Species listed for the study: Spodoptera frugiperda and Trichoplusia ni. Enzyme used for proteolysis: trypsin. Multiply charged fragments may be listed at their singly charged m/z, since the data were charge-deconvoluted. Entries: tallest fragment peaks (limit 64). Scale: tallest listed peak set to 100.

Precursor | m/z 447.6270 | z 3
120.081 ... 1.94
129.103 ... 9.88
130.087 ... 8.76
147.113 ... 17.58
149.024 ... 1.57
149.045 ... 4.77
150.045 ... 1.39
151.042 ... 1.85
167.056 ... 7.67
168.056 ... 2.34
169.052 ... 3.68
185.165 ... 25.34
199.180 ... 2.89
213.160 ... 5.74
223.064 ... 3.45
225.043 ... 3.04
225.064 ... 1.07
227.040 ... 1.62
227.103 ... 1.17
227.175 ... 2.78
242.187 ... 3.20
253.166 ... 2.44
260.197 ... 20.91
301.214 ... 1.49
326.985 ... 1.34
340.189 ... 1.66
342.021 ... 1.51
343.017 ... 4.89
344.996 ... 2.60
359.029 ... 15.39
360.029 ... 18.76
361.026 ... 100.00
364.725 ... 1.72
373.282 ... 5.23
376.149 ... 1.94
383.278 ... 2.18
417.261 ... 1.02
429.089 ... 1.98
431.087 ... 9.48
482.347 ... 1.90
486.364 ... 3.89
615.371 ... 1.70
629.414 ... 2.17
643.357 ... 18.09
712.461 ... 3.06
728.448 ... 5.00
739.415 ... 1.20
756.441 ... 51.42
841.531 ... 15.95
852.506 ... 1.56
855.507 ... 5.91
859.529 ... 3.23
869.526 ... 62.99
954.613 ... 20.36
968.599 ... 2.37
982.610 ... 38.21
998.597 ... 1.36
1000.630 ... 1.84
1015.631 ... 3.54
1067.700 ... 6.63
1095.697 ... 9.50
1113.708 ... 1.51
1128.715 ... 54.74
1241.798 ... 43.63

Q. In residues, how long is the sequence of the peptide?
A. The peptide is 11 residues long.

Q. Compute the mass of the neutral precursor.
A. 1339.859 Da [(m/z − 1.00728) × 3].

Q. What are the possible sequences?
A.
#1 VLLRFPEIILK (confident)

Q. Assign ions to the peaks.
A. 1128.715 (y9+), 1241.798 (y10+), 185.165 (a2+), 260.197 (y2+), 147.113 (y1+), 129.103 (y1-H2O+), 130.087 (y1-NH3+), 855.507 (b7+), 213.160 (b2+), 373.282 (y3+), 486.364 (y4+), 1015.631 (y8+), 859.529 (y7+), 242.187 (y2-H2O+), 712.461 (y6+), 968.599 (b8+), 383.278 (int(LLR)), 629.414 (b5+), 120.081 (imm. F), 482.347 (b4+), 340.189 (int(PEI)), 998.597 (y8-NH3+), 417.261 (int(LRF))